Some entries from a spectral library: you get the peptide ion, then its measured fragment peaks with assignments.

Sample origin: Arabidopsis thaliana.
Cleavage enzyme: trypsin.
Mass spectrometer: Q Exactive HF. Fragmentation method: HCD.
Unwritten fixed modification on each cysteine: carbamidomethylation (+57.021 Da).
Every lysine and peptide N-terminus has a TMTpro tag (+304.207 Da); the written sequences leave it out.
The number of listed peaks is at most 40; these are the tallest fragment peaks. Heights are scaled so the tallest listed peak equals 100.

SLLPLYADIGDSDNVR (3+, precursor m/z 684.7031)
* 102.055 -> 10
* 120.081 -> 26
* 136.076 -> 70 = Imm-Y
* 175.119 -> 17 = y1
* 183.149 -> 18 = int LP-CO
* 201.123 -> 7
* 207.113 -> 5 = int YA-CO
* 211.144 -> 14 = int LP
* 230.170 -> 11
* 235.108 -> 5 = int YA
* 305.214 -> 10 = whole tag
* 350.134 -> 8 = int YAD
* 358.237 -> 9
* 374.206 -> 5 = int PLY
* 388.230 -> 20 = y3
* 392.246 -> 15 = b1
* 404.282 -> 10
* 451.319 -> 45
* 477.335 -> 6 = a2
* 505.330 -> 40 = b2
* 517.367 -> 6
* 560.272 -> 6 = int PLYAD
* 564.403 -> 7
* 590.290 -> 29 = y5
* 590.419 -> 9 = a3
* 617.411 -> 7
* 618.414 -> 100 = b3
* 631.409 -> 14
* 662.378 -> 6
* 703.430 -> 4
* 705.316 -> 8 = y6
* 744.493 -> 5
* 762.336 -> 40 = y7
* 800.555 -> 6 = a5
* 806.398 -> 8
* 828.550 -> 28 = b5
* 875.420 -> 17 = y8
* 990.447 -> 12 = y9
* 1061.483 -> 8 = y10
* 1224.547 -> 5 = y11
P(correct): 99%

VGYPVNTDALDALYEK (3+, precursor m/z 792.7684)
* 136.076 -> 10 = Imm-Y
* 169.133 -> 4 = int PV-CO
* 187.071 -> 4 = int DA
* 197.128 -> 4 = int PV
* 198.087 -> 6 = int NT-H2O
* 216.097 -> 13 = int NT
* 217.082 -> 5 = int TD
* 229.118 -> 4 = int LD
* 230.170 -> 8
* 288.118 -> 5 = int TDA
* 300.155 -> 8 = int DAL
* 305.213 -> 7 = whole tag
* 311.171 -> 12 = int PVN
* 313.113 -> 6 = int NTD-H2O
* 331.124 -> 8 = int NTD
* 361.213 -> 10
* 376.287 -> 3 = a1
* 402.161 -> 6 = int NTDA
* 404.282 -> 15 = b1
* 451.319 -> 33 = y1
* 461.303 -> 17 = b2
* 509.232 -> 5
* 509.284 -> 4
* 518.292 -> 7
* 527.245 -> 16 = int PVNTD
* 562.351 -> 5 = y2-H2O
* 566.800 -> 5
* 567.296 -> 6
* 580.361 -> 31 = y2
* 596.372 -> 15 = a3
* 602.319 -> 4
* 602.815 -> 4
* 623.364 -> 4
* 624.366 -> 100 = b3
* 743.424 -> 34 = y3
* 820.486 -> 43 = b5
* 856.507 -> 8 = y4
* 934.529 -> 10 = b6
* 1150.604 -> 4 = b8
* 1221.640 -> 3 = b9
P(correct): 99%

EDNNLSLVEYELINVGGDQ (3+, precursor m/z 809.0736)
* 102.055 -> 13 = Imm-E
* 113.896 -> 14
* 136.076 -> 28 = Imm-Y
* 147.076 -> 86 = y1
* 186.124 -> 17 = int NV-CO
* 214.118 -> 13 = int NV
* 228.135 -> 15 = int NL
* 229.119 -> 20 = int VE
* 230.078 -> 15 = int DN
* 243.134 -> 16 = int EL
* 244.095 -> 14 = y2-H2O
* 262.104 -> 29 = y2
* 293.113 -> 25 = int EY
* 301.780 -> 38
* 319.124 -> 16 = y3
* 376.147 -> 21 = y4
* 389.190 -> 20
* 404.144 -> 14 = int EYE-H2O
* 422.155 -> 23 = int EYE
* 434.255 -> 24 = b1
* 445.731 -> 17
* 451.318 -> 17
* 463.214 -> 18
* 471.727 -> 31
* 475.215 -> 17 = y5
* 480.242 -> 45
* 480.736 -> 16
* 489.245 -> 36
* 535.239 -> 16 = int EYEL
* 536.782 -> 29
* 549.283 -> 27 = b2
* 663.328 -> 30 = b3
* 777.370 -> 100 = b4
* 890.465 -> 34 = b5
* 959.473 -> 80 = b6-H2O
* 960.491 -> 25
* 977.486 -> 41 = b6
* 978.503 -> 13
* 1090.591 -> 27
* 1189.655 -> 13 = b8
P(correct): 99%